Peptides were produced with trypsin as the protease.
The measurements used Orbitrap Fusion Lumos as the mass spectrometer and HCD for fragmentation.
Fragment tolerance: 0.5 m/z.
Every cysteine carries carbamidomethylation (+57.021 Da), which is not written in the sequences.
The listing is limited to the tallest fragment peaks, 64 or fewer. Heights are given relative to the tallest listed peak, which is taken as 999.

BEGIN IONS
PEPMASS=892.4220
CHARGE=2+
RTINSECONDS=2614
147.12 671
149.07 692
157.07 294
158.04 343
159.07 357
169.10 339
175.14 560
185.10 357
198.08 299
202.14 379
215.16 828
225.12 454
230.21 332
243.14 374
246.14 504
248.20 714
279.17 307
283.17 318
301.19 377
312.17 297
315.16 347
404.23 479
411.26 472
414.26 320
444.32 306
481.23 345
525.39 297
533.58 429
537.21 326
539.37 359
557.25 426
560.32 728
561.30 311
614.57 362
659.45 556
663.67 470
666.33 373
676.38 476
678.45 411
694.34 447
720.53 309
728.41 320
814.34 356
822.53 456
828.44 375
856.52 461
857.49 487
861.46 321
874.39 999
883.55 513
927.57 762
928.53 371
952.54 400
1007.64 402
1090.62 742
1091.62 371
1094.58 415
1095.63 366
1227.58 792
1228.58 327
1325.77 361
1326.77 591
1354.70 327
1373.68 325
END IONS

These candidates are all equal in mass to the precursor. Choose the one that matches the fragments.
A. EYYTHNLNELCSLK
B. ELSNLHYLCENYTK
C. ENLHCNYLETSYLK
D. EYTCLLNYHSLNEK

Answer: B (ELSNLHYLCENYTK). b and y ions with a match: 6 for A, 15 for B, 1 for C and 1 for D.

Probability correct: 99%
Ions assigned:
* 215.16 = a2+
* 1227.58 = y9+
* 927.57 = y7+
* 1090.62 = y8+
* 248.20 = y2+
* 147.12 = y1+
* 883.55 = precursor-H2O++
* 857.49 = b7+
* 676.38 = b6-H2O+
* 411.26 = y3+
* 225.12 = b2-H2O+
* 694.34 = b6+
* 557.25 = b5+
* 952.54 = b8-H2O+
* 243.14 = b2+
* 928.53 = y7+ 13C
* 1091.62 = y8+ 13C
* 614.57 = y9++
* 814.34 = y6+
* 1228.58 = y9+ 13C
* 1373.68 = b11+
* 444.32 = b4+
* 312.17 = b3-H2O+
* 525.39 = y4+